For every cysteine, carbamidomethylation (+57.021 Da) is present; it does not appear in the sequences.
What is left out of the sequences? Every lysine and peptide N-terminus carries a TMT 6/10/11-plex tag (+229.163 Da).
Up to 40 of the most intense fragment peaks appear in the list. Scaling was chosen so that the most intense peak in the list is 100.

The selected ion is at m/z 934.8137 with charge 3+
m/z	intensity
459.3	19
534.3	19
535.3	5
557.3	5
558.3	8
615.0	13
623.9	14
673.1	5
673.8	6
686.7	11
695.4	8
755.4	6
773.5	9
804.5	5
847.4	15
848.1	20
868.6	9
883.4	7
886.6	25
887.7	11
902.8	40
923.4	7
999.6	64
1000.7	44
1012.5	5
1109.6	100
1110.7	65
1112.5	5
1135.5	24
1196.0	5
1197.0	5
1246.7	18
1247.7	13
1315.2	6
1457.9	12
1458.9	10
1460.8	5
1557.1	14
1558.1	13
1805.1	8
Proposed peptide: EVVESLIPVFDVHPEYADVMER
Est. probability: 99%
PTMs: only the fixed ones
Monoisotopic mass: 2801.4149 Da
Mass error: +1.6 ppm
Bond coverage: 14 of 21
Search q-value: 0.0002
Observed mass: 2801.419 Da
Residues the ladder does not order: E1-V3, P8-V9, Y16-D18, V19-E21
Fragment assignments: 534.3 = y4, 883.4 = y7, 1012.5 = y8, 1109.6 = y9, 1246.7 = y10, 623.9 = y10++, 1460.8 = y12, 804.5 = y13++, 902.8 = y15++, 557.3 = b3, 686.7 = b4, 773.5 = b5, 886.6 = b6, 999.6 = b7, 1196.0 = b9, 1457.9 = b11, 1557.1 = b12, 847.4 = b13++, 1135.5 = b18++, 1315.2 = b21++, 755.4 = b5-H2O, 868.6 = b6-H2O, 535.3 = y4 iso1, 887.7 = b6 iso1, 1000.7 = b7 iso1, 1110.7 = y9 iso1, 1247.7 = y10 iso1, 1458.9 = b11 iso1, 1558.1 = b12 iso1

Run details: The sample under study is from Paratrimastix pyriformis. The sample: material: cells; tmt channels: differential centrifugation subcellular fractions (LOPIT). Proteins were subjected to digestion with trypsin. Fragmentation: CID; instrument: Orbitrap Fusion. Expect fragment mass errors of up to 0.5 m/z.